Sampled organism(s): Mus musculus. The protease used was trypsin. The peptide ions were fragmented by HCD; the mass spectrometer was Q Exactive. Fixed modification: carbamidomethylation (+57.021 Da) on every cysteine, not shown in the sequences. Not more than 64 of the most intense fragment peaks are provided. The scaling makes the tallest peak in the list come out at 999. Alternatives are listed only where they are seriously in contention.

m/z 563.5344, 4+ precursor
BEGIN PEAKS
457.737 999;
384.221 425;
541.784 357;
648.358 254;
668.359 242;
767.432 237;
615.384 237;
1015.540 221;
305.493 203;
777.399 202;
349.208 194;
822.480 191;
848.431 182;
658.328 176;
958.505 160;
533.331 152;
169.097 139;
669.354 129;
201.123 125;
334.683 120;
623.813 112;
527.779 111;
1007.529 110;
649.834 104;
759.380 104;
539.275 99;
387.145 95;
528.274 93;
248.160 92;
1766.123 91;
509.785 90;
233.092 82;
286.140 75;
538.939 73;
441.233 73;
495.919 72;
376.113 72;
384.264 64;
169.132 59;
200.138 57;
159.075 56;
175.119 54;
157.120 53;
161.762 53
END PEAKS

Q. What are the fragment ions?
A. y2 at 248.16; y3 at 349.21; y5 at 533.33; y6 at 648.36; y7 at 777.40; y8 at 848.43; b6 at 668.36; b6^2 at 334.68; b7 at 767.43; b7^2 at 384.22; b8^2 at 457.74; b8^3 at 305.49; b10^2 at 541.78; y7-18 at 759.38; b12-17^2 at 658.33; internal-SA at 159.08; internal-PA at 169.10

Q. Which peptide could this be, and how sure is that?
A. HRGFLGVM(ox)PAYSAAEDALTTK (confident)

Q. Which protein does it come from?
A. Ketimine reductase mu-crystallin (Crym, O54983), residues 55 to 75.

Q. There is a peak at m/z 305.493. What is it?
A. Peak at m/z 305.493, assigned b8^3: the first 8 residues (HRGFLGVM), charge 3+.